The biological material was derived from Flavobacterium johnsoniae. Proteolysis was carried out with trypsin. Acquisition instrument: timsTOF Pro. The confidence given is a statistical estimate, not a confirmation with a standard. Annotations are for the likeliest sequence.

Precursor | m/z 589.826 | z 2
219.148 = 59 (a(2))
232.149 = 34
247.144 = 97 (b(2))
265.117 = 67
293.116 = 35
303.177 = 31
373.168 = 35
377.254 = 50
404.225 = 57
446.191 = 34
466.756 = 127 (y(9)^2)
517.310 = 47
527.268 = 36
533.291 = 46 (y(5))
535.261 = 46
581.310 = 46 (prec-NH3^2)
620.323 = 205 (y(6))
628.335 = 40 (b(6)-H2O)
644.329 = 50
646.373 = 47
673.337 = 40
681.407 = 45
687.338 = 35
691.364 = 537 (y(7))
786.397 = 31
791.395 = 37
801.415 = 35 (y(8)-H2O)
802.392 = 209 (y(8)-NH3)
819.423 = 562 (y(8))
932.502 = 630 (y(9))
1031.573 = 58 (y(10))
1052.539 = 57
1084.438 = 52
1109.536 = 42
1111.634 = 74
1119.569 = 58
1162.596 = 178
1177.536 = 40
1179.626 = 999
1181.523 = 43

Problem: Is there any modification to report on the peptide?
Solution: No modifications to list.

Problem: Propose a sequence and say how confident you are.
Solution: FVIQASASEVK
Confidence in the match: very strong

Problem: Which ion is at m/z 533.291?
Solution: The signal at m/z 533.291 is annotated y(5): the last 5 residues (ASEVK), charge 1+.

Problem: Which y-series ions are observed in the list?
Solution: y5, y6, y7, y8, y9 and y10.

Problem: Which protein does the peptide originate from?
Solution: Transporter, CPA2 family (SAMN05444388_102239, A0A1M5ITT9), residues 474 to 484.

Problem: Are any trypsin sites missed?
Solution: It has none.